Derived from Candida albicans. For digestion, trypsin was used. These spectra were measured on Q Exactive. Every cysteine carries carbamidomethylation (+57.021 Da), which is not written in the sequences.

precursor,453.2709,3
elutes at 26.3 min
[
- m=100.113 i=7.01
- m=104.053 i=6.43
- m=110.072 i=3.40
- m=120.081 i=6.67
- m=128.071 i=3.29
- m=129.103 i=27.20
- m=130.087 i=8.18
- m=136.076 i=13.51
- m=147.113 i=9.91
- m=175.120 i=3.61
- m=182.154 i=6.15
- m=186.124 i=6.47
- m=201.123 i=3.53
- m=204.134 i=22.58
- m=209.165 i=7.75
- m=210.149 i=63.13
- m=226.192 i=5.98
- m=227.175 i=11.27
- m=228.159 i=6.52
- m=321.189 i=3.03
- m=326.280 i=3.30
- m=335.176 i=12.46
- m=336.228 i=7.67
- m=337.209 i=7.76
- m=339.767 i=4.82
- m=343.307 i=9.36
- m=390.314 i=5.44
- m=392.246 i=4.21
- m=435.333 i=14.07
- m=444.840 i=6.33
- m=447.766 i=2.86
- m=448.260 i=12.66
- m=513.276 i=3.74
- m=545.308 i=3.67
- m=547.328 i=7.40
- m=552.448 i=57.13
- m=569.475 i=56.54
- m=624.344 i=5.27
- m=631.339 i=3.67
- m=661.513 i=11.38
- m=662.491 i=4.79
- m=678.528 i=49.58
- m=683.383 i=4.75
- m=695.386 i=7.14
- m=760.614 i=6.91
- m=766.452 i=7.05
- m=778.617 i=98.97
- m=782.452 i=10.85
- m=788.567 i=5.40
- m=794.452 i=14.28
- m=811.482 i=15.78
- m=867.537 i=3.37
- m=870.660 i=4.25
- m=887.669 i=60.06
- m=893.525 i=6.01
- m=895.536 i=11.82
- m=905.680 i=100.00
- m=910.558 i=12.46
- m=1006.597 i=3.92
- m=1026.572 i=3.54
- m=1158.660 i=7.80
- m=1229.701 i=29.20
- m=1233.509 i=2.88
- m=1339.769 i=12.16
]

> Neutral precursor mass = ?
The calculation (m/z − 1.00728) × 3 returns 1356.791 Da.

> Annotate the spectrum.
147.113: y1; 204.134: y2; 335.176: y3; 448.260: y4; 547.328: y5; 1158.660: y11; 1229.701: y12; 321.189: b6²⁺; 811.482: b8; 910.558: b9; 129.103: y1-H2O; 130.087: y1-NH3; 186.124: y2-H2O; 624.344: b6-NH3; 695.386: b7-NH3; 794.452: b8-NH3; 893.525: b9-NH3; 1006.597: b10-NH3; 104.053: M immonium

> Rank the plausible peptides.
  KALRGDAVVLMGK (99%)

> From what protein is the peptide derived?
60S acidic ribosomal protein P0 (RPP0, A0A1D8PQS0), residues 43 to 55.

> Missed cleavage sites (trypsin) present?
2 found, after K1 and R4.